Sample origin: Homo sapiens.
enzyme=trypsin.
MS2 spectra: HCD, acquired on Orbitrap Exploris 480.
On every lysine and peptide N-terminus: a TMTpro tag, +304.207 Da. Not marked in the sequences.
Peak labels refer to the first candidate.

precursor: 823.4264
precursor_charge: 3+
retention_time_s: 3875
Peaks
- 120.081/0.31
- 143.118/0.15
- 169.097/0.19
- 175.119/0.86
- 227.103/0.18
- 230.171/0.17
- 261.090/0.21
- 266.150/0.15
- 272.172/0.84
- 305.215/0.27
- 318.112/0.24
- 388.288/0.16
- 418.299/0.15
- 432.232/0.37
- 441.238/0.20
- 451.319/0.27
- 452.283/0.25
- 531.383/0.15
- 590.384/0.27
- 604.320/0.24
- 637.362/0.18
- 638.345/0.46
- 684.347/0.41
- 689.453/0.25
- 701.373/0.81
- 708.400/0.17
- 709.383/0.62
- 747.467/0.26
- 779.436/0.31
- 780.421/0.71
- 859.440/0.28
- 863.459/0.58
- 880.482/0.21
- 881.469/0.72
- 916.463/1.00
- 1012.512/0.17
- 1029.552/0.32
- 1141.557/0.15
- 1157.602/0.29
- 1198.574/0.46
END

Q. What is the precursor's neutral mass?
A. 2467.257 Da; that is (m/z − 1.00728) times 3.

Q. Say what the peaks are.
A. 175.12 = y(1) +R; 604.32 = y(5); 701.37 = y(6) +P; 859.44 = y(8) +GT; 916.46 = y(9) +G; 1029.55 = y(10) +I; 1157.60 = y(12) +GA; 452.28 = b(1) +F; 638.35 = b(3) +GQ[+0.9840]; 709.38 = b(4) +A; 780.42 = b(5) +A; 881.47 = b(6) +T; 1012.51 = b(7) +M; 1141.56 = b(8) +E; 1198.57 = b(9) +G; 684.35 = y(6)-NH3; 863.46 = b(6)-H2O; 169.10 = internal-PA; 261.09 = internal-ME; 266.15 = internal-PPA; 318.11 = internal-MEG; 120.08 = Imm-F; 305.22 = tag ion

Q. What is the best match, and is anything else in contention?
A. FGQ[+0.9840]AATMEGIGAIGGTPPAFNR - high, 95%

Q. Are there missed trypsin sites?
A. There are none.

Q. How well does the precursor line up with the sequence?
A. Referenced to the computed m/z of 823.4236, the error is +3.4 ppm.

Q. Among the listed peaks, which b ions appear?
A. b1, b3, b4, b5, b6, b7, b8 and b9.

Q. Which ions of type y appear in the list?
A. y1, y5, y6, y8, y9, y10 and y12.